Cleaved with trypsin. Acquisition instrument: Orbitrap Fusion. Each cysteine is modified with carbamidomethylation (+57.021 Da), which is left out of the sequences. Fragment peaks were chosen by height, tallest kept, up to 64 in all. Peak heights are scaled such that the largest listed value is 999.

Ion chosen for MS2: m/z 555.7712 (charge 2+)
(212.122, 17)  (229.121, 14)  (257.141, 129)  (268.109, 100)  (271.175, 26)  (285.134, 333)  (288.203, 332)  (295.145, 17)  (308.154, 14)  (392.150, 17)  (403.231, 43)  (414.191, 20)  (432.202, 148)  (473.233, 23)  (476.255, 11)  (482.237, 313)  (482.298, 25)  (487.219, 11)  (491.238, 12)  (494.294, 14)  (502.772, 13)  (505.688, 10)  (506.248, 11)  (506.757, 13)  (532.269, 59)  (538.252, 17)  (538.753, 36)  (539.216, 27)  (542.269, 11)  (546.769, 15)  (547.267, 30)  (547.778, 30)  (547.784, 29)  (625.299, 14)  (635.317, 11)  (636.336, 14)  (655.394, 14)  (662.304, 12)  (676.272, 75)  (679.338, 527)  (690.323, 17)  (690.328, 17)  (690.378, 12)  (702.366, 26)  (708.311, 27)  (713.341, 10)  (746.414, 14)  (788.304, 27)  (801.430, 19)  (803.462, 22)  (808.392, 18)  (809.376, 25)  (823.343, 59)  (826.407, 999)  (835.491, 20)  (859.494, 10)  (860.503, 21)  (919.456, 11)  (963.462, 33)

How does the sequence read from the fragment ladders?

Neutral precursor mass: 1109.528 Da, from m/z 555.7712 at charge 2+.

From a start of water plus a proton (19.018), the y ions read from the C-terminal end:
y2 288.203: +269.185 = a gap, perhaps L/I + R
y3 403.231: +115.028 = D
y4 532.269: +129.038 = E
y5 679.338: +147.069 = F
y6 826.407: +147.069 = F
y7 963.462: +137.055 = H
MH+ minus the last y ion: 147.07 = F

b ladder, read from the N-terminal end, beginning with a proton (1.007):
b2 285.134: +284.127 = a gap, perhaps F + H
b3 432.202: +147.068 = F
b5 708.311: +276.109 = a gap, perhaps E + F
b6 823.343: +115.032 = D
Subtract the last b ion from the whole peptide (MH+, less water): 269.18 = a gap, perhaps L/I + R

Partial sequence: FHFFED<gap 269.185>.

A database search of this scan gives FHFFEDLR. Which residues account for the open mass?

The gap of 269.185 is LR, calculated 269.185.
The peptide's calculated mass is 1109.529 Da.

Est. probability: 0.99
Peak assignments:
  288.203 y2
  403.231 y3
  532.269 y4
  679.338 y5
  826.407 y6
  963.462 y7
  482.237 y7(2+)
  285.134 b2
  432.202 b3
  708.311 b5
  823.343 b6
  271.175 y2-NH3
  808.392 y6-H2O
  809.376 y6-NH3
  473.233 y7-H2O(2+)
  414.191 b3-H2O
  257.141 a2
  546.769 prec-H2O(2+)
  295.145 int(FF)
  539.216 int(FFED)